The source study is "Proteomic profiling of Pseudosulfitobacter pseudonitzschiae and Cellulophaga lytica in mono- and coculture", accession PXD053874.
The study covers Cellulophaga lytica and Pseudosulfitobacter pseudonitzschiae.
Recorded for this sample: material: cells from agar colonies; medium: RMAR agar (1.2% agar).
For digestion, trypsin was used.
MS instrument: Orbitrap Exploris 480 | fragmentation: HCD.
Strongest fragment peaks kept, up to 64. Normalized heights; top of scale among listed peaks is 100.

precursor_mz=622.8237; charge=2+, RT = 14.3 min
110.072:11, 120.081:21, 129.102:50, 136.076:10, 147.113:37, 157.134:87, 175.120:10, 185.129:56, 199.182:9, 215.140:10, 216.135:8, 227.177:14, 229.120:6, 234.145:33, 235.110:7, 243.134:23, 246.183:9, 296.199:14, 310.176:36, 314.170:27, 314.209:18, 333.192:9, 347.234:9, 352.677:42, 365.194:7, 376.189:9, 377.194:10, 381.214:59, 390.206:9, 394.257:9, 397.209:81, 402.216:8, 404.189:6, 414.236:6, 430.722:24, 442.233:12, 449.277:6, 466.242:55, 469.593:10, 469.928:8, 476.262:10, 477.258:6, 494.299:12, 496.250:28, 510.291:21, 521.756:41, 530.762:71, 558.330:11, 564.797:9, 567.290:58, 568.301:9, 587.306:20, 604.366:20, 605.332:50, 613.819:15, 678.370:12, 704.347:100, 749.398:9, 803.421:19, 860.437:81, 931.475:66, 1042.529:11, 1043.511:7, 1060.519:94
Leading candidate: AIEAGVHAYASR (very high)
Elemental formula: C54H85N17O17; Theoretical neutral mass: 1243.6309 Da; Precursor mass error: +1.5 ppm; Backbone bonds with an ion: 10 of 11; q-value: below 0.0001; Source protein: 3-hydroxy-3-methylglutaryl coenzyme A reductase (Celly_0794, F0RCE9); Residues: 299-310; Species: Cellulophaga lytica; Precursor neutral mass: 1243.633 Da
Labelled peaks:
704.35: y6
1060.52: y10
157.13: a2
860.44: y8
530.76: y10(2+)
931.48: y9
567.29: y5
185.13: b2
466.24: y9(2+)
352.68: y6(2+)
521.76: y10-H2O(2+)
496.25: y4
314.17: b3
430.72: y8(2+)
243.13: internal IE
587.31: y11(2+)
803.42: y7
613.82: parent-H2O(2+)
442.23: b5
110.07: imm(H)
175.12: y1
215.14: internal IE-CO
136.08: imm(Y)
333.19: y3
749.40: b8
402.22: y7(2+)
235.11: internal AY
365.19: internal AGVH
414.24: a5